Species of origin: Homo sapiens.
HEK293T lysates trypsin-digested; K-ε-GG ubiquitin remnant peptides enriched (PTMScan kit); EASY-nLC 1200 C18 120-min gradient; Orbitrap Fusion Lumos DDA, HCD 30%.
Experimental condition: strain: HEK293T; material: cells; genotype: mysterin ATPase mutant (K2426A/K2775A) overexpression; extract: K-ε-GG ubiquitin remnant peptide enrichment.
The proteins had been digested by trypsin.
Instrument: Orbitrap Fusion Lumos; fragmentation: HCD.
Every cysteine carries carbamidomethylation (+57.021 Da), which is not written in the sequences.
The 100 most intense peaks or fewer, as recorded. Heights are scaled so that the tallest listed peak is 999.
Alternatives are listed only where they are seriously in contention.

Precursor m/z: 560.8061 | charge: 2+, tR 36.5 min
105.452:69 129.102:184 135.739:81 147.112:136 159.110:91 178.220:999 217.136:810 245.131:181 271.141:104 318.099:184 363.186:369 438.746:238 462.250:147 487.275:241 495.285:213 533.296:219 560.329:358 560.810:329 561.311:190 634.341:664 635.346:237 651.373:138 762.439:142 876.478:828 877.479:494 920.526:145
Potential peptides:
- MLK(+114.04)TAVSEK (confidence 0.99)
Chemical formula: C47H85N13O16S
Calculated mass: 1119.5958 Da
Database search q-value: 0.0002
Source protein: Exosome complex exonuclease RRP44 (DIS3, Q9Y2L1)
Protein positions: 329-337
Order not shown by the fragments: S7-E8
Assignments: y(1) = 147.112, y(3) = 363.186, y(4) = 462.250, y(5) = 533.296, y(6) = 634.341, y(7) = 876.478, y(7)^2 = 438.746, y(8)^2 = 495.285, b(2) = 245.131, b(3) = 487.275, y(1)-H2O = 129.102, a(2) = 217.136, y(6) M+1 = 635.346, y(7) M+1 = 877.479